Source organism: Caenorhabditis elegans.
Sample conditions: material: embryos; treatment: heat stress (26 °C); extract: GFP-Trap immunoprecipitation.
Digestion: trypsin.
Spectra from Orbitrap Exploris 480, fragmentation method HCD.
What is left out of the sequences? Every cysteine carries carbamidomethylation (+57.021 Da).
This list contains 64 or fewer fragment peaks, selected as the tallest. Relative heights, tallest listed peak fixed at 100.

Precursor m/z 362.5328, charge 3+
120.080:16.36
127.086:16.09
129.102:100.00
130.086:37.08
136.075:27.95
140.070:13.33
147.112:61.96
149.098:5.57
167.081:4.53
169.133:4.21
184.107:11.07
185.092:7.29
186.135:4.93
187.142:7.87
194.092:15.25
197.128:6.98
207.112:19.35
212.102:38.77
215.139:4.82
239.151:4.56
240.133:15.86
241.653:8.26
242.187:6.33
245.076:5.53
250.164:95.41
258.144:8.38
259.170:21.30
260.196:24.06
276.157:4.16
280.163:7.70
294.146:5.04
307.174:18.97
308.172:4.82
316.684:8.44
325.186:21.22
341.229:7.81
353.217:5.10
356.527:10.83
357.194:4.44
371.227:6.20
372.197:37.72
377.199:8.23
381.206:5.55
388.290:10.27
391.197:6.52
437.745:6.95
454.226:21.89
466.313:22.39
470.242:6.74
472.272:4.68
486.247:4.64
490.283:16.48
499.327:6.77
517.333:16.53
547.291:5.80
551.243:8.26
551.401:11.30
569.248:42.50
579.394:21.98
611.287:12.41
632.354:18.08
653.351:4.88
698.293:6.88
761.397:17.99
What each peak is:
mz,ion
129.102,y1-H2O
250.164,y4-H2O 2+
147.112,y1
569.248,b5
212.102,b2
372.197,y6-H2O 2+
130.086,y1-NH3
260.196,y2
454.226,b4
259.170,y4 2+
325.186,b3
307.174,b3-H2O
632.354,y5
761.397,y6
517.333,y4
240.133,int EK-H2O
194.092,b2-H2O
184.107,a2
356.527,precursor-H2O 3+
388.290,y3
316.684,y5 2+
258.144,int EK
551.243,b5-H2O
197.128,int T[-18.0106]I
437.745,y7 2+
698.293,b6
499.327,y4-H2O
470.242,b8 2+
242.187,y2-H2O
371.227,int EKL
381.206,y6 2+
245.076,int ED
353.217,int EKL-H2O
186.135,y3-NH3 2+
308.172,y5-NH3 2+
169.133,int T[-18.0106]I-CO
ID: QT[-18.0106]IEDEKLK [90%]
Modifications: dehydration on T2
Chemical formula: C47H80N12O17
Precursor mass error: +0.1 ppm
Explained intensity: 72%
Cleavages seen: 7 of 8
Protein: Heat shock protein hsp-1 (hsp-1, P09446)
Stretches of unproven order: Q1-T2